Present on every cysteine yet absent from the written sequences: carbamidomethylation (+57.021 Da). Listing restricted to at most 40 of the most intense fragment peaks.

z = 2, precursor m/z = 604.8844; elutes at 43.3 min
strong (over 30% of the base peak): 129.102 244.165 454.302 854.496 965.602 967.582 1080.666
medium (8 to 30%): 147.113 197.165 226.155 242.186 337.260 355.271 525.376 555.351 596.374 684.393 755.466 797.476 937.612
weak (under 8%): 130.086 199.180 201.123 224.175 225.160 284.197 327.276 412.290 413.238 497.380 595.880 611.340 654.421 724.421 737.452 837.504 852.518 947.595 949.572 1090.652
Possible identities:
1) KLLGIETPLPK: 0.99
PTMs: none
Elemental formula: C57H101N13O15
Bonds covered: 10 of 10
Species: Homo sapiens
Measured neutral mass: 1207.754 Da
Residues the ladder does not order: none
Ions assigned:
129.102	y1-H2O+
130.086	y1-NH3+
147.113	y1+
224.175	b2-H2O+
225.160	b2-NH3+
226.155	y2-H2O+
242.186	b2+
244.165	y2+
284.197	internal LLG
327.276	a3+
337.260	b3-H2O+
355.271	b3+
412.290	b4+
413.238	internal LGIE
454.302	y4+
497.380	a5+
525.376	b5+
555.351	y5+
595.880	precursor-H2O++
596.374	precursor-NH3++
654.421	b6+
684.393	y6+
737.452	b7-H2O+
755.466	b7+
797.476	y7+
852.518	b8+
854.496	y8+
937.612	a9+
947.595	b9-H2O+
949.572	y9-H2O+
965.602	b9+
967.582	y9+
1080.666	y10+

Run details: The sample under study is from Homo sapiens. The experiment used HCD for fragmentation.